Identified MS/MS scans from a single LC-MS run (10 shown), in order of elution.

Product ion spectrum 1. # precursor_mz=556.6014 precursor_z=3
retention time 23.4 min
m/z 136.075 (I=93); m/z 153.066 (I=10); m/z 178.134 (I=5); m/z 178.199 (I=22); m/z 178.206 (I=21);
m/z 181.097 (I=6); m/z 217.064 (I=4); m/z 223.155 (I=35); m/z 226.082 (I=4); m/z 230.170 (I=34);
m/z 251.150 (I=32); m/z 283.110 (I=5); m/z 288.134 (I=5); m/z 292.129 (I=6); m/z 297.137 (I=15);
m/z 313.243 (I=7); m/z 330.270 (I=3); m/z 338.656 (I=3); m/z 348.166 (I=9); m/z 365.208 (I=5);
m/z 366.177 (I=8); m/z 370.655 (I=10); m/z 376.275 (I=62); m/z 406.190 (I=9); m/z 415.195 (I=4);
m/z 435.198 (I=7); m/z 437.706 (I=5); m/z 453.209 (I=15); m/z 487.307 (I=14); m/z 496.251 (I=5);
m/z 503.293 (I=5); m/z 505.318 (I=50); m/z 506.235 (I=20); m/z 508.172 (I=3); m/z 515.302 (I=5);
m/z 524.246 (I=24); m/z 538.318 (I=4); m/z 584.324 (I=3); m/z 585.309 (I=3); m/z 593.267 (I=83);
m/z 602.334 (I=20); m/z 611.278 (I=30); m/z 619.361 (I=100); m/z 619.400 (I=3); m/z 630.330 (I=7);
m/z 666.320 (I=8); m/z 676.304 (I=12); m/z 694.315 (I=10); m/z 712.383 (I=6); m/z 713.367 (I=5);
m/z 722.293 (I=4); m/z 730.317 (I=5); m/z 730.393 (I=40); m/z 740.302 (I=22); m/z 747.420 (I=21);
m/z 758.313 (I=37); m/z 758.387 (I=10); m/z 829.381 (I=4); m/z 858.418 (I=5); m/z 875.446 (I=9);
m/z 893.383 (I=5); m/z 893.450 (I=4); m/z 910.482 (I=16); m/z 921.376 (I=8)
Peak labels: 376.275 = y1 | 505.318 = y2 | 619.361 = y3 | 747.420 = y4 | 910.482 = y5 | 251.150 = b2 | 366.177 = b3 | 453.209 = b4 | 524.246 = b5 | 611.278 = b6 | 758.313 = b7 | 921.376 = b8 | 487.307 = y2-H2O | 602.334 = y3-NH3 | 730.393 = y4-NH3 | 365.208 = y4-H2O(2+) | 893.450 = y5-NH3 | 348.166 = b3-H2O | 435.198 = b4-H2O | 506.235 = b5-H2O | 593.267 = b6-H2O | 297.137 = b6-H2O(2+) | 694.315 = b7-CH4SO | 740.302 = b7-H2O | 370.655 = b7-H2O(2+) | 223.155 = a2 | 496.251 = a5 | 730.317 = a7 | 893.383 = a8 | 292.129 = int YQ | 136.075 = Imm-Y | 230.170 = tag ion
Top hit: HIDSASM(+15.99)YQNEK(+229.16), probability 0.99

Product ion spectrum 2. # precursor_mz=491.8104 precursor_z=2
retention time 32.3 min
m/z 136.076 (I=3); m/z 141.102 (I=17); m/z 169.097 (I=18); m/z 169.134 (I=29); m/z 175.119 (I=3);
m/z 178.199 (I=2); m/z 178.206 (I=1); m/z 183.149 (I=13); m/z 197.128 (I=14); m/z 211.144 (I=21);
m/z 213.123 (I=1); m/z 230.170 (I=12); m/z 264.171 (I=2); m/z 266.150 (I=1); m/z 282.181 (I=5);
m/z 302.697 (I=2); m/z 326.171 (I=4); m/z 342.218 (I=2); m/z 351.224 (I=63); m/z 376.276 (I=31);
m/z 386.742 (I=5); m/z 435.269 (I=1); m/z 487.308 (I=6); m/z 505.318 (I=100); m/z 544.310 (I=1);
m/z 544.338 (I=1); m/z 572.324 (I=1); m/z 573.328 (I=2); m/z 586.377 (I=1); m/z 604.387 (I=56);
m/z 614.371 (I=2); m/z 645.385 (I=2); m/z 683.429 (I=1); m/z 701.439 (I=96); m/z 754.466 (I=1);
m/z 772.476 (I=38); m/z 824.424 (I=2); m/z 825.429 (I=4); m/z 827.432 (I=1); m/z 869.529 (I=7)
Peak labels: 376.276 = y1 | 505.318 = y2 | 604.387 = y3 | 701.439 = y4 | 351.224 = y4(2+) | 772.476 = y5 | 386.742 = y5(2+) | 869.529 = y6 | 435.269 = y6(2+) | 211.144 = b2 | 282.181 = b3 | 487.308 = y2-H2O | 586.377 = y3-H2O | 683.429 = y4-H2O | 342.218 = y4-H2O(2+) | 754.466 = y5-H2O | 264.171 = b3-H2O | 183.149 = a2 | 141.102 = int PA-CO | 169.097 = int PA | 169.134 = int PV-CO | 197.128 = int PV | 266.150 = int PAP | 326.171 = int PVE | 230.170 = tag ion
Top hit: IPAPVEK(+229.16), probability 0.99

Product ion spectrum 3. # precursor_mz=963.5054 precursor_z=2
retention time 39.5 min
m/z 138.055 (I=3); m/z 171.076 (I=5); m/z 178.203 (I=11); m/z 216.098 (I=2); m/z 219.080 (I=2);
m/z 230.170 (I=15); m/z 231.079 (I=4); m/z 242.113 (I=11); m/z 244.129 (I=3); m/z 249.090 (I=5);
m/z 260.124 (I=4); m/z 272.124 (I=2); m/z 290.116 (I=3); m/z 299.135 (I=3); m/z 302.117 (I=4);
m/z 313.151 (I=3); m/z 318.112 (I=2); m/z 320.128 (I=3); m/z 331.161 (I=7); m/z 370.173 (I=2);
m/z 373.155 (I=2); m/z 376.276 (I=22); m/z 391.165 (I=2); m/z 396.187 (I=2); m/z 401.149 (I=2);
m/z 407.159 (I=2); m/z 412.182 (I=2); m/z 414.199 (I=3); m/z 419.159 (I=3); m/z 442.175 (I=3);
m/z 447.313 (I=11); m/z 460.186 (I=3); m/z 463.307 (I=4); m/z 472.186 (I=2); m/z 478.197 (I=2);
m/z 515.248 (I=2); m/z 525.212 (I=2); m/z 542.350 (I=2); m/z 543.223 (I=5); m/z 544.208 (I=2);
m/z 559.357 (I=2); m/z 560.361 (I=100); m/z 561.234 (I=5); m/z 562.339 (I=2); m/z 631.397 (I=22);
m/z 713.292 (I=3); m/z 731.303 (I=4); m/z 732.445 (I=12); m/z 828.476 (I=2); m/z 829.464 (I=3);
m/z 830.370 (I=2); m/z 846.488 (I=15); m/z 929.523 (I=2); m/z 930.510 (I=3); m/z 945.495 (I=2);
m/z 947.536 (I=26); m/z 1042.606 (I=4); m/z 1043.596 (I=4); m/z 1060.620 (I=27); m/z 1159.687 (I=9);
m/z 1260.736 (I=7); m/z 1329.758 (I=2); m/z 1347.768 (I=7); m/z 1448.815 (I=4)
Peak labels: 376.276 = y1 | 463.307 = y2 | 560.361 = y3 | 631.397 = y4 | 732.445 = y5 | 846.488 = y6 | 947.536 = y7 | 1060.620 = y8 | 1159.687 = y9 | 1260.736 = y10 | 1347.768 = y11 | 1448.815 = y12 | 260.124 = b3 | 331.161 = b4 | 478.197 = b5 | 542.350 = y3-H2O | 828.476 = y6-H2O | 829.464 = y6-NH3 | 929.523 = y7-H2O | 930.510 = y7-NH3 | 1042.606 = y8-H2O | 1043.596 = y8-NH3 | 1329.758 = y11-H2O | 171.076 = b2-H2O | 242.113 = b3-H2O | 313.151 = b4-H2O | 414.199 = b5-CH4SO | 460.186 = b5-H2O | 515.248 = b6-CH4SO | 561.234 = b6-H2O | 216.098 = int TN | 219.080 = int AM(+15.99) | 231.079 = int M(+15.99)T-H2O | 244.129 = int TAA | 249.090 = int M(+15.99)T | 290.116 = int AAM(+15.99) | 302.117 = int AM(+15.99)T-H2O | 320.128 = int AM(+15.99)T | 391.165 = int TAAM(+15.99) | 407.159 = int AM(+15.99)TS | 230.170 = tag ion
Top hit: STAAM(+15.99)TSTVLTNTAPSK(+229.16), probability 0.99

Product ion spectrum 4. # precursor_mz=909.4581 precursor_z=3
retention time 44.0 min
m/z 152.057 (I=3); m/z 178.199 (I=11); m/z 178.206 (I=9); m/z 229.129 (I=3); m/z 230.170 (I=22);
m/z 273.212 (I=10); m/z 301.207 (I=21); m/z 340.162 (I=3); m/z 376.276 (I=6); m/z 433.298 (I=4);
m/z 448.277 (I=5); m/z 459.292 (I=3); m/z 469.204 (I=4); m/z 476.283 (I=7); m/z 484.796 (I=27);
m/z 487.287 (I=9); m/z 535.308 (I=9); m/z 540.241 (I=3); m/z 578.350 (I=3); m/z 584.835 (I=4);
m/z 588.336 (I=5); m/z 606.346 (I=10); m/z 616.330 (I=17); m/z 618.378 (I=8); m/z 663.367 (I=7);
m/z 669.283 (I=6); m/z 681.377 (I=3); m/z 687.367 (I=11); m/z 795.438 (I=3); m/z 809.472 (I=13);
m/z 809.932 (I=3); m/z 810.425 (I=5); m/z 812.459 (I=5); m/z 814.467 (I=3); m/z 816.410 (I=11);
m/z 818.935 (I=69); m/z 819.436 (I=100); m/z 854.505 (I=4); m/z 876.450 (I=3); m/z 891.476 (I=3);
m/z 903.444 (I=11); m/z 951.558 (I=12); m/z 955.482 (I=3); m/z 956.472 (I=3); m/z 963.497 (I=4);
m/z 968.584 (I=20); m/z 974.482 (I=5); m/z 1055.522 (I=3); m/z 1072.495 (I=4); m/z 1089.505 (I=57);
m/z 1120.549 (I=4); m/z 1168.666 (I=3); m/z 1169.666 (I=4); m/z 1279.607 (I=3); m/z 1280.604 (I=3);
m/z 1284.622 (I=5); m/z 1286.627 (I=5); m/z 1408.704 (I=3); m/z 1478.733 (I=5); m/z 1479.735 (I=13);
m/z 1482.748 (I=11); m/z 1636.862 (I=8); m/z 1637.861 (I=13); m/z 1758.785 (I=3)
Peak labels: 376.276 = y1 | 433.298 = y2 | 618.378 = y4 | 968.584 = y7 | 484.796 = y7(2+) | 1168.666 = y9 | 584.835 = y9(2+) | 1636.862 = y14 | 818.935 = y14(2+) | 876.450 = y15(2+) | 955.482 = y17(2+) | 1055.522 = y19(2+) | 301.207 = b1 | 487.287 = b2 | 616.330 = b3 | 687.367 = b4 | 816.410 = b5 | 903.444 = b6 | 974.482 = b7 | 1089.505 = b8 | 854.505 = y6-NH3 | 951.558 = y7-NH3 | 476.283 = y7-NH3(2+) | 809.932 = y14-H2O(2+) | 810.425 = y14-NH3(2+) | 956.472 = b7-H2O | 273.212 = a1 | 459.292 = a2 | 588.336 = a3 | 340.162 = int PGGQ | 469.204 = int PGGQE | 540.241 = int PGGQEA | 230.170 = tag ion | 819.436 = y14(2+) iso1 | 1169.666 = y9 iso1 | 1637.861 = y14 iso1
Top hit: (+229.16)-AWEAESADPGGQEAEPPRGQGK(+229.16) selected as M+1, probability 0.99

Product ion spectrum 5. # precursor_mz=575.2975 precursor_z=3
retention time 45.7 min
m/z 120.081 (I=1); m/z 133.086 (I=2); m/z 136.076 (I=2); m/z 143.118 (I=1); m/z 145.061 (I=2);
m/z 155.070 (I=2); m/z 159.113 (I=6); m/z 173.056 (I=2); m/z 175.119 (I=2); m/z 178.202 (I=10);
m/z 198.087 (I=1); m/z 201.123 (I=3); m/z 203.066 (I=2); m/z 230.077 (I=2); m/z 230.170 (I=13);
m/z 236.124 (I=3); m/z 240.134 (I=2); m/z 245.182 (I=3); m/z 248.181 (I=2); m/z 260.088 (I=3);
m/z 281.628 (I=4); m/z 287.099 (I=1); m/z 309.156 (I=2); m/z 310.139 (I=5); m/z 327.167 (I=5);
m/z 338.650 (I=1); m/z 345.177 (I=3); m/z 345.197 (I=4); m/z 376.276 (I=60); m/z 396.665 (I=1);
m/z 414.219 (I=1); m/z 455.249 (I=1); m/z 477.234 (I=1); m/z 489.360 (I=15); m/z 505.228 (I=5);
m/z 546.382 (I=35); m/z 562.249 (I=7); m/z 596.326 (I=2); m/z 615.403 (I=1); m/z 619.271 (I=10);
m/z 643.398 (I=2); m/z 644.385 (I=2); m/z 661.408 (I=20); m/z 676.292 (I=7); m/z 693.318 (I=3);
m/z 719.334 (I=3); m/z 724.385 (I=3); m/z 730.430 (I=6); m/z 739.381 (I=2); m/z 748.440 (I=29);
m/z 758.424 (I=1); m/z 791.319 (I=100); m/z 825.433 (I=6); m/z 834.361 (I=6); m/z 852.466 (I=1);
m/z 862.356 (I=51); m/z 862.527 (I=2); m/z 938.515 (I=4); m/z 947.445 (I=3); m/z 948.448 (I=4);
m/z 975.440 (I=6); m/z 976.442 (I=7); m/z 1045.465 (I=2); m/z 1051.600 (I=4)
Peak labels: 376.276 = y1 | 489.360 = y2 | 245.182 = y2(2+) | 546.382 = y3 | 661.408 = y4 | 748.440 = y5 | 345.197 = b1 | 505.228 = b2 | 562.249 = b3 | 619.271 = b4 | 676.292 = b5 | 791.319 = b6 | 862.356 = b7 | 975.440 = b8 | 643.398 = y4-H2O | 644.385 = y4-NH3 | 730.430 = y5-H2O | 477.234 = a2 | 834.361 = a7 | 947.445 = a8 | 145.061 = int GD-CO | 173.056 = int GD | 201.123 = int LS | 203.066 = int SN(+0.98) | 230.077 = int GGD | 260.088 = int SN(+0.98)G | 287.099 = int GGGD | 230.170 = tag ion | 948.448 = a8 iso1 | 976.442 = b8 iso1
Top hit: (+229.16)-DC(+57.02)GGGDALSN(+0.98)GIK(+229.16) selected as M+1, probability 0.90

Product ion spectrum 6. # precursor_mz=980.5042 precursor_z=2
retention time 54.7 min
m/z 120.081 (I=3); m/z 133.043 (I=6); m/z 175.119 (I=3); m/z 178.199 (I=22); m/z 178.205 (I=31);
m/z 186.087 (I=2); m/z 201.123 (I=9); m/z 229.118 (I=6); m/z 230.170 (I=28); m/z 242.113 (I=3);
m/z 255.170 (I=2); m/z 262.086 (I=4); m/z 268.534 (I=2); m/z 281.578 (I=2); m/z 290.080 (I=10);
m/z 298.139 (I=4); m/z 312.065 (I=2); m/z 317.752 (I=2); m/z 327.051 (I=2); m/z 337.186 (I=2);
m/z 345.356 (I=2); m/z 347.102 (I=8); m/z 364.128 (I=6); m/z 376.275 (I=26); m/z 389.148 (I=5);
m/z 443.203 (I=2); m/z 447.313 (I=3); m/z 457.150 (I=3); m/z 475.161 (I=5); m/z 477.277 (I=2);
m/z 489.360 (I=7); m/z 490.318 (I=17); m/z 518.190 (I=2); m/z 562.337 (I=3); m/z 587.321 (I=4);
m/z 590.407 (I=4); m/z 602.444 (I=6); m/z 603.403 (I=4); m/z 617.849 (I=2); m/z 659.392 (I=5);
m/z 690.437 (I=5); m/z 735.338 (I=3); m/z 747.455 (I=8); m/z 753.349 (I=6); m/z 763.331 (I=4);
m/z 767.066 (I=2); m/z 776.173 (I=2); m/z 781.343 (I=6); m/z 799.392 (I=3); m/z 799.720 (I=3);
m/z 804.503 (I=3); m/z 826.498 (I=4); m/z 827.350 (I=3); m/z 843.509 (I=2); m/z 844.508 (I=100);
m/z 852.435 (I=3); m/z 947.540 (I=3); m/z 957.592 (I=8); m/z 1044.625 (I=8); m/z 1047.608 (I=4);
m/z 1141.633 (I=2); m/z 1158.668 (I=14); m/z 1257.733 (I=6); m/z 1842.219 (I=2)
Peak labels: 376.275 = y1 | 490.318 = y2 | 603.403 = y3 | 690.437 = y4 | 747.455 = y5 | 844.508 = y6 | 957.592 = y7 | 1044.625 = y8 | 1158.668 = y9 | 1257.733 = y10 | 229.118 = b2 | 389.148 = b3 | 518.190 = b4 | 826.498 = y6-H2O | 1141.633 = y9-NH3 | 201.123 = a2 | 186.087 = int GQ | 242.113 = int PGS | 262.086 = int C(+57.02)E-CO | 290.080 = int C(+57.02)E | 347.102 = int C(+57.02)EG | 475.161 = int C(+57.02)EGQ | 133.043 = Imm-C(cam) | 230.170 = tag ion
Top hit: DIC(+57.02)EGQVNSLPGSINK(+229.16), probability 0.99

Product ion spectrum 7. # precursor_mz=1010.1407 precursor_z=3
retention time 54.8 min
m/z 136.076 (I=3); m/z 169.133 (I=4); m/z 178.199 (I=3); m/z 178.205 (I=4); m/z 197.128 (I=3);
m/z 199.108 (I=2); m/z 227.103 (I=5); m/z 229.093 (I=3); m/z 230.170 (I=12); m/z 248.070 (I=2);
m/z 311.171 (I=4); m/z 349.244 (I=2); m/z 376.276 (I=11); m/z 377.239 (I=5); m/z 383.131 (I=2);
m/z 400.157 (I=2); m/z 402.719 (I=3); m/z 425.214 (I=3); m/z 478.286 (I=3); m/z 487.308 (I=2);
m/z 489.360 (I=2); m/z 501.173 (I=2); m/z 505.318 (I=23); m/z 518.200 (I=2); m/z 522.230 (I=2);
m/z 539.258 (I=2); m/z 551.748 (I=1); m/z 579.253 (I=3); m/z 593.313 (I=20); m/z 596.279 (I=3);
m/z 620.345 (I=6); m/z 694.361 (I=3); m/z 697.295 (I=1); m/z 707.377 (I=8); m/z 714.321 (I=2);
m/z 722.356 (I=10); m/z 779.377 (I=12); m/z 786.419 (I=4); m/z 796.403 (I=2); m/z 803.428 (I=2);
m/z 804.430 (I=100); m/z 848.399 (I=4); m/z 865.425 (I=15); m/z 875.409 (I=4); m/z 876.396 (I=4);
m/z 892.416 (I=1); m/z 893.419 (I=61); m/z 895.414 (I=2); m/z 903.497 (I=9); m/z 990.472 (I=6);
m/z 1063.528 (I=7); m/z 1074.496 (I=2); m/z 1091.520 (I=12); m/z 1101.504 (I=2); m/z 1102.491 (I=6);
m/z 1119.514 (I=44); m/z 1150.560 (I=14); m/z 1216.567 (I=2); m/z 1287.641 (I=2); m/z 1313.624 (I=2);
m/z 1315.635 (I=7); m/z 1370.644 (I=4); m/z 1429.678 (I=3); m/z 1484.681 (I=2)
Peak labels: 376.276 = y1 | 505.318 = y2 | 620.345 = y3 | 707.377 = y4 | 804.430 = y5 | 402.719 = y5(2+) | 903.497 = y6 | 1063.528 = y7 | 1150.560 = y8 | 1313.624 = y9 | 1370.644 = y10 | 1484.681 = y11 | 377.239 = b1 | 478.286 = b2 | 593.313 = b3 | 722.356 = b4 | 779.377 = b5 | 893.419 = b6 | 990.472 = b7 | 1119.514 = b8 | 1216.567 = b9 | 1315.635 = b10 | 1429.678 = b11 | 487.308 = y2-H2O | 786.419 = y5-H2O | 875.409 = b6-H2O | 876.396 = b6-NH3 | 1101.504 = b8-H2O | 1102.491 = b8-NH3 | 349.244 = a1 | 694.361 = a4 | 865.425 = a6 | 1091.520 = a8 | 1287.641 = a10 | 169.133 = int PV-CO | 197.128 = int PV | 199.108 = int PE-CO | 227.103 = int PE | 229.093 = int NN | 248.070 = int SC(+57.02) | 311.171 = int PVN | 400.157 = int NNNG | 425.214 = int PVNN | 539.258 = int PVNNN | 596.279 = int PVNNNG | 136.076 = Imm-Y | 230.170 = tag ion
Top hit: (+229.16)-FTDEGNPEPVNNNGYSC(+57.02)VPSDEK(+229.16) selected as M+1, probability 0.99

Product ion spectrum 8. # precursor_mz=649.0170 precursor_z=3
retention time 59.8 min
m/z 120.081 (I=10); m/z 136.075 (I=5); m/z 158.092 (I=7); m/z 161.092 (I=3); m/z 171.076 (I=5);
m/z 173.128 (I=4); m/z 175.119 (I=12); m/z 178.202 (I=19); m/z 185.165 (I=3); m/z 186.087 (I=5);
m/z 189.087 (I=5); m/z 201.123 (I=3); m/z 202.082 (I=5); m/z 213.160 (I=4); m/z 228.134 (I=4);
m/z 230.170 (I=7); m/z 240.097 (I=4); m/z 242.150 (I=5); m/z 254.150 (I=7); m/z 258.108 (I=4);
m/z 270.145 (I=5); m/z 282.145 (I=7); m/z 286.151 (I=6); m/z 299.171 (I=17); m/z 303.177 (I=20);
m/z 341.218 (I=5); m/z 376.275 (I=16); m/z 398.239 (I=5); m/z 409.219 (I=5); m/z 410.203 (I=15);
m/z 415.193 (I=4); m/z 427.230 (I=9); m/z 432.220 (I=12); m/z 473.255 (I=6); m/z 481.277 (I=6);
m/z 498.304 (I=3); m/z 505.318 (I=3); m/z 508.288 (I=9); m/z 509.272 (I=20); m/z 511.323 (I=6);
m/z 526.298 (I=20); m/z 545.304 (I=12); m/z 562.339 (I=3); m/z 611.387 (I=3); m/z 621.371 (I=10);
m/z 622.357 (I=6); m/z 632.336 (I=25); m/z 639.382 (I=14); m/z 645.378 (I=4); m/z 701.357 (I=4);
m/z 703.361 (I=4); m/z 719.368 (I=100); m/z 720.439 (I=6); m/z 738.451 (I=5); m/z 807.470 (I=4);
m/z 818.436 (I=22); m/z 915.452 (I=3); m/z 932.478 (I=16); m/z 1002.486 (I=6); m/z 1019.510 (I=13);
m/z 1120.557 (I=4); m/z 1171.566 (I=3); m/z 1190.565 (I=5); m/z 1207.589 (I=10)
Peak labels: 175.119 = y1 | 303.177 = y3 | 432.220 = y4 | 545.304 = y5 | 632.336 = y6 | 719.368 = y7 | 818.436 = y8 | 932.478 = y9 | 1019.510 = y10 | 1120.557 = y11 | 1207.589 = y12 | 186.087 = b2 | 299.171 = b3 | 427.230 = b4 | 526.298 = b5 | 639.382 = b6 | 738.451 = b7 | 286.151 = y3-NH3 | 415.193 = y4-NH3 | 701.357 = y7-H2O | 915.452 = y9-NH3 | 1002.486 = y10-NH3 | 1190.565 = y12-NH3 | 282.145 = b3-NH3 | 409.219 = b4-H2O | 410.203 = b4-NH3 | 508.288 = b5-H2O | 509.272 = b5-NH3 | 621.371 = b6-H2O | 622.357 = b6-NH3 | 720.439 = b7-H2O | 807.470 = b8-H2O | 158.092 = a2 | 498.304 = a5 | 611.387 = a6 | 161.092 = int ST-CO | 171.076 = int ST-H2O | 173.128 = int SL-CO | 185.165 = int VL-CO | 189.087 = int ST | 201.123 = int SL | 202.082 = int SN | 213.160 = int VL | 228.134 = int QV | 240.097 = int EGA-H2O | 242.150 = int IQ | 258.108 = int EGA | 341.218 = int IQV | 398.239 = int GIQV
Top hit: QGIQVLVSTSNVSSLEGAR, probability 0.99

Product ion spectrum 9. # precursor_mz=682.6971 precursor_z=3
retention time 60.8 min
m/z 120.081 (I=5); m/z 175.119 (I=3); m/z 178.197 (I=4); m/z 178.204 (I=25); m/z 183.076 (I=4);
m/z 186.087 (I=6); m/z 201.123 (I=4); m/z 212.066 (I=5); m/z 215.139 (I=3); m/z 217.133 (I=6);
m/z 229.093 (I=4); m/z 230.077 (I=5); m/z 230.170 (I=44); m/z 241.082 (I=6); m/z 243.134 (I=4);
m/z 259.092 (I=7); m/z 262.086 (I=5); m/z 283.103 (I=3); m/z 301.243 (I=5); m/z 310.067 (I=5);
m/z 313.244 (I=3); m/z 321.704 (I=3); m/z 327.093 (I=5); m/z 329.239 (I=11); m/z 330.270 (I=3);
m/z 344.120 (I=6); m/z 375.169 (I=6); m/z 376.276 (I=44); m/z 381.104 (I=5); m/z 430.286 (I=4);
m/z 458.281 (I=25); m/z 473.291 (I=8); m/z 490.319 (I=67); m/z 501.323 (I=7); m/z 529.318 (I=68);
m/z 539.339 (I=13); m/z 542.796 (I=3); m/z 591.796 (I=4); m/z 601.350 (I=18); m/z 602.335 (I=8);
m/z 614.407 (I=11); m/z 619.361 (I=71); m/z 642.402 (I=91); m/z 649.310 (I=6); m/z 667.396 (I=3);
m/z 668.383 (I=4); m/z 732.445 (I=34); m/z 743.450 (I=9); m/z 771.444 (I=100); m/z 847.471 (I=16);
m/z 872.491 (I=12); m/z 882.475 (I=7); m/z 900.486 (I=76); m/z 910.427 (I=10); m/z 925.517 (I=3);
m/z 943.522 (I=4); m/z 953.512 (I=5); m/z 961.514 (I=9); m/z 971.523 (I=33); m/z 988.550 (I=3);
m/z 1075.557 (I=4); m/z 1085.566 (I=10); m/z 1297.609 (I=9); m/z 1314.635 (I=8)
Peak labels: 376.276 = y1 | 490.319 = y2 | 619.361 = y3 | 732.445 = y4 | 847.471 = y5 | 961.514 = y6 | 1075.557 = y7 | 329.239 = b1 | 458.281 = b2 | 529.318 = b3 | 642.402 = b4 | 771.444 = b5 | 900.486 = b6 | 971.523 = b7 | 1085.566 = b8 | 1314.635 = b10 | 473.291 = y2-NH3 | 601.350 = y3-H2O | 602.335 = y3-NH3 | 882.475 = b6-H2O | 953.512 = b7-H2O | 1297.609 = b10-NH3 | 301.243 = a1 | 430.286 = a2 | 501.323 = a3 | 614.407 = a4 | 743.450 = a5 | 872.491 = a6 | 186.087 = int AN | 215.139 = int LE-CO | 229.093 = int NN | 230.077 = int ND | 241.082 = int EE-H2O | 243.134 = int LE | 259.092 = int EE | 344.120 = int NND | 230.170 = tag ion
Top hit: (+229.16)-VQ(+0.98)ALEEANNDLENK(+229.16), probability 0.99

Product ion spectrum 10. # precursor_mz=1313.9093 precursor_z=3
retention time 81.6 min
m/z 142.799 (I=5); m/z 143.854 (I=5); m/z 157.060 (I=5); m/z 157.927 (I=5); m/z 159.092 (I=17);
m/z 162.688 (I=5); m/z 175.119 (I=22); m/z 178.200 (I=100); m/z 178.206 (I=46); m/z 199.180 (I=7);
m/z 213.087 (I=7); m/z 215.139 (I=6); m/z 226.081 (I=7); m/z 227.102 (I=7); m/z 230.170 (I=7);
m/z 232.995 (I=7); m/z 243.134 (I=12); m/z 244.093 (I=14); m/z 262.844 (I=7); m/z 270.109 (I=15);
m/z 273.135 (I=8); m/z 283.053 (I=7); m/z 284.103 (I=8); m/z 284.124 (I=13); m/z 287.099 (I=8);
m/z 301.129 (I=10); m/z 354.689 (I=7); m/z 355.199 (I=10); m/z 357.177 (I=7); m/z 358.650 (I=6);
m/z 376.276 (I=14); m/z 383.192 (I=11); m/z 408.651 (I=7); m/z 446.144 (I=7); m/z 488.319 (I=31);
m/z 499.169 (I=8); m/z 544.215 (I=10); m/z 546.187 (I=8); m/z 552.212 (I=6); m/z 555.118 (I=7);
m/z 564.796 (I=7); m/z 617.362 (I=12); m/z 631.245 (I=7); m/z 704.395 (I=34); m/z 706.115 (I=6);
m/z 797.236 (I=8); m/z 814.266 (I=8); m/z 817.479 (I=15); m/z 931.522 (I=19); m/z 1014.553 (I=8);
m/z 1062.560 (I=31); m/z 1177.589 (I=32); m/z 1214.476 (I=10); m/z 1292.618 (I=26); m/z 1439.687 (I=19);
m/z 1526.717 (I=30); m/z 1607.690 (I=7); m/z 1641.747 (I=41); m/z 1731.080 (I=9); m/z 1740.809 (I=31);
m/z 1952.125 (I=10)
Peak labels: 175.119 = y1 | 488.319 = y4 | 617.362 = y5 | 704.395 = y6 | 817.479 = y7 | 931.522 = y8 | 1062.560 = y9 | 1177.589 = y10 | 1292.618 = y11 | 1439.687 = y12 | 1526.717 = y13 | 1641.747 = y14 | 1740.809 = y15 | 287.099 = b3 | 814.266 = b8-H2O | 213.087 = int PD | 215.139 = int IE-CO | 226.081 = int NE-H2O | 227.102 = int EP | 243.134 = int IE | 244.093 = int NE | 270.109 = int GPD | 273.135 = int NW-CO | 284.124 = int PEG | 301.129 = int NW | 357.177 = int NEI | 383.192 = int PEGV | 544.215 = int NWNE | 546.187 = int PDGM(+15.99)E | 159.092 = Imm-W
Top hit: DNGPDGM(+15.99)EPEGVIESNWNEIVDSFDDMNLSESLLR, probability 0.85

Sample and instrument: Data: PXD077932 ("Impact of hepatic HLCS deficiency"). The origin of the sample is Mus musculus. Sample conditions: run type: fraction series; material: liver; genotype: Hlcs floxed; time: 24 h fasted; tmt mix: eGFP-injected control and iCre-injected Hlcs liver knockout; fraction: 20. Digestion enzyme: trypsin. Instrument and fragmentation method: Orbitrap Fusion Lumos, HCD.